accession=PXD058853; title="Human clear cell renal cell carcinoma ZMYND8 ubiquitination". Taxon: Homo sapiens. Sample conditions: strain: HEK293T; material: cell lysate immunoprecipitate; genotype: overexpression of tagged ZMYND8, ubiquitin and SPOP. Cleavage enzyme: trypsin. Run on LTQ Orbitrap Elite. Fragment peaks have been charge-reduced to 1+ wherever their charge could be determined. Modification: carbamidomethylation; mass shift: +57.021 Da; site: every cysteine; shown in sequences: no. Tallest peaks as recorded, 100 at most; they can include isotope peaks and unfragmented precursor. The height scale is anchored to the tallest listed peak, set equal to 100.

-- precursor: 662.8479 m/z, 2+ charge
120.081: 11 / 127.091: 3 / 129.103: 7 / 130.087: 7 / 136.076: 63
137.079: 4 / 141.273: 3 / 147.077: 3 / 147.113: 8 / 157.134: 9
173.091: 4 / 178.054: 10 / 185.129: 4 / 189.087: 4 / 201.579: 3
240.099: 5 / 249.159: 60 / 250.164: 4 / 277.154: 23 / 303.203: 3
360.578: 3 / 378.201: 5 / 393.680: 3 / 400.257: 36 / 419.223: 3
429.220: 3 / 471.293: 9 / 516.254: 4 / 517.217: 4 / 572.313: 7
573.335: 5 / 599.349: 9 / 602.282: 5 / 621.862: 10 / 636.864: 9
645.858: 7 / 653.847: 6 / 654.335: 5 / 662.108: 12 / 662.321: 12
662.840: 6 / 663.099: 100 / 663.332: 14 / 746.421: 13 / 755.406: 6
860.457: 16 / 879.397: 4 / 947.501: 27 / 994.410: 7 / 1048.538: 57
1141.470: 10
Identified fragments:
- F immonium, 120.08
- y1-18, 129.10
- y1-17, 130.09
- Y immonium, 136.08
- Y immonium+i, 137.08
- y1, 147.11
- int. TS, 189.09
- a2, 249.16
- a2+i, 250.16
- b2, 277.15
- y3, 303.20
- b3, 378.20
- y4, 400.26
- y5, 471.29
- y10-17(2+), 516.25
- y11-18(2+), 572.31
- y6, 599.35
- prec-18(2+), 653.85
- prec-17(2+), 654.34
- y7, 746.42
- y8, 860.46
- y9, 947.50
- y10, 1048.54
Matches:
1. YLTSNFQAPGVK, 0.99
Modified residues: none
Chemical formula: C61H93N15O18
Calculated mass: 1323.6823 Da
Error: -0.8 ppm
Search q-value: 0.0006
Protein match: Zinc finger CCHC domain-containing protein 8 (ZCCHC8, Q6NZY4)
Peptide ends: one end was not made by the enzyme